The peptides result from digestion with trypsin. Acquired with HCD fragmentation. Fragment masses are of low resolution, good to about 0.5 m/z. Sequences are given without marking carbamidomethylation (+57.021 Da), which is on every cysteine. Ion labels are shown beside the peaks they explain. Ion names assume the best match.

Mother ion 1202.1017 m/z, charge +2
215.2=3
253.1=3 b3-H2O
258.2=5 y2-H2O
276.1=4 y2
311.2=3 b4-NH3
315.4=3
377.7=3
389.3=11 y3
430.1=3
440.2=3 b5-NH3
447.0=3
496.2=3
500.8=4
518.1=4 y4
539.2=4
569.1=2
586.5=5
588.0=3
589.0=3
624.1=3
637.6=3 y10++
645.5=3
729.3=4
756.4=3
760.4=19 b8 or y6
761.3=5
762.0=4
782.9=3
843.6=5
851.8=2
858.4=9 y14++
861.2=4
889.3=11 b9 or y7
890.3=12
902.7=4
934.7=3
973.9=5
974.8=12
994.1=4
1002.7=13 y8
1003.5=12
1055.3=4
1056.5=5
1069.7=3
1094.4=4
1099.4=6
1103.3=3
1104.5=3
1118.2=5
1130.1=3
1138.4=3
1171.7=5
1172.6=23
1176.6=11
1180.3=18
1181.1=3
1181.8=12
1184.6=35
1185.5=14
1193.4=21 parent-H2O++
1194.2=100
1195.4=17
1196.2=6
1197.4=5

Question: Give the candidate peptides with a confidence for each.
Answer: {"KAAGEMTAEQLRDIENQEITR": "near certain"}

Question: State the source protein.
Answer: Uncharacterized protein YxjH (yxjH, P42319), residues 41 to 61.

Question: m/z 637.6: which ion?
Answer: The identity of the m/z 637.6 peak is y10++: the last 10 residues (RDIENQEITR), charge 2+.

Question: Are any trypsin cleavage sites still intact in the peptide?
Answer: missed=2; after K1 and R12.